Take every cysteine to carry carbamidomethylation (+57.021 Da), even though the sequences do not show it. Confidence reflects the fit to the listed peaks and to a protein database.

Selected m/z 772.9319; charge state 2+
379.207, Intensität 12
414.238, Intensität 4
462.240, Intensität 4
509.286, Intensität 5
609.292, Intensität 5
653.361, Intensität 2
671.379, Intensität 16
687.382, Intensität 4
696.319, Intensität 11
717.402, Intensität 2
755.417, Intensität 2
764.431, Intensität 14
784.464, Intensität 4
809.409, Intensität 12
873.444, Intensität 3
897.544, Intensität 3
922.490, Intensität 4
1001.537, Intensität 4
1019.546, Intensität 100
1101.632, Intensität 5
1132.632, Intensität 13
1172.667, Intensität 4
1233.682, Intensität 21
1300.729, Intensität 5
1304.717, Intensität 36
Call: MLGAAGFIIPEALNK, fairly confident, 90%
Chemical formula: C71H117N17O19S
Explained intensity: 13%
Observed mass: 1543.849 Da
Termini: one end was not made by the enzyme
Matched peaks:
| m/z | ion |
|---|---|
| 653.361 | y6-H2O |
| 671.379 | y6 |
| 784.464 | y7 |
| 897.544 | y8 |
| 1101.632 | y10 |
| 1172.667 | y11 |
| 1300.729 | y13 |

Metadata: Taxon: Arabidopsis thaliana. Sample conditions: strain: Col-0; time: 2.5 weeks growth; medium: soil, 16 hour photoperiod. The digest was prepared with trypsin. Recorded on Q Exactive.